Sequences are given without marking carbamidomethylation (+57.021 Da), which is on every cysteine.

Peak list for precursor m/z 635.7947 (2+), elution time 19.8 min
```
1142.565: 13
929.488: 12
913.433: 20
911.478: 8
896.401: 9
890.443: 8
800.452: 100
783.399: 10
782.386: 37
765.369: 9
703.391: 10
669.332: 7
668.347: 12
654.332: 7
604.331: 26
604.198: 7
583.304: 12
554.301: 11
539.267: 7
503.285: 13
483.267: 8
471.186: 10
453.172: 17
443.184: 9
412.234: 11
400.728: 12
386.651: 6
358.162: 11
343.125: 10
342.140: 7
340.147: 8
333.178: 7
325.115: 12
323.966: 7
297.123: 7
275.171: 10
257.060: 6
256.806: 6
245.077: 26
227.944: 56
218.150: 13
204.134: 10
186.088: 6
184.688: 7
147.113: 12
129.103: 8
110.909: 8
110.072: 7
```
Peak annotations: 110.072 (Imm-H); 129.103 (y1-H2O); 147.113 (y1); 204.134 (y2); 245.077 (b2); 275.171 (y3); 340.147 (b3-H2O); 358.162 (b3); 412.234 (y4); 471.186 (b4-H2O); 483.267 (y5); 554.301 (y6); 668.347 (y7); 765.369 (y8-NH3); 782.386 (y8); 896.401 (y9-NH3); 913.433 (y9)
Putative peptide: EDLMNNAAHAGK
Probability correct: 99%
Formula: C51H83N17O19S
Calculated monoisotopic mass: 1269.5772 Da
Cleavages seen: 10 of 11
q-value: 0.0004

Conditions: Species in the dataset: Mus musculus and Heterocephalus glaber. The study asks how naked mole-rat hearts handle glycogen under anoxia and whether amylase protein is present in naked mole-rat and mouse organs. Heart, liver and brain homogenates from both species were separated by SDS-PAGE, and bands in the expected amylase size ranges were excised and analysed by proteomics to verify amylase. Recorded for this sample: extract: in-gel tryptic digest. The digestion used trypsin. Instrument and fragmentation method: Orbitrap Exploris 480, HCD.